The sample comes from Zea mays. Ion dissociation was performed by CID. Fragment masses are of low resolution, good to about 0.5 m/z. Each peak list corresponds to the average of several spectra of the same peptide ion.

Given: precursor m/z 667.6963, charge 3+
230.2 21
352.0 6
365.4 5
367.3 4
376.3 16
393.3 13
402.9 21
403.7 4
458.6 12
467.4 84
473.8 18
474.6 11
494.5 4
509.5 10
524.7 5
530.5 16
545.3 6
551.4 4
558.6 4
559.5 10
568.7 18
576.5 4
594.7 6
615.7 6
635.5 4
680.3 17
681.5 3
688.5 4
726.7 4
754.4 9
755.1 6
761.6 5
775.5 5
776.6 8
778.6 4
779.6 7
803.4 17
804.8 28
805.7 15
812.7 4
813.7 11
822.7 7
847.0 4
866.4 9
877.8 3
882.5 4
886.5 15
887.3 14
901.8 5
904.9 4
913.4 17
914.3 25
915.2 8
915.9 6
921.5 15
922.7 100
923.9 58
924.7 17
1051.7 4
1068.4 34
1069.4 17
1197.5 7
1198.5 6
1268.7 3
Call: (tmt)-YTGEGESDEAK(tmt)K(tmt), probability 99%
Modified residues: a TMT 6/10/11-plex tag on the N-terminus, a TMT 6/10/11-plex tag on K11 and a TMT 6/10/11-plex tag on K12 | Calculated mass: 2000.0671 Da
Fragment assignments: 367.3 [y2^2+], 376.3 [y1], 393.3 [b1], 402.9 [y3^2+], 467.4 [y4^2+], 551.4 [b3], 559.5 [y6-H2O^2+], 568.7 [y6^2+], 680.3 [b4], 754.4 [y10^2+], 813.7 [b11^2+], 866.4 [b6], 1068.4 [b8], 1069.4 [b8 isotope], 1197.5 [b9], 1198.5 [b9 isotope], 1268.7 [b10]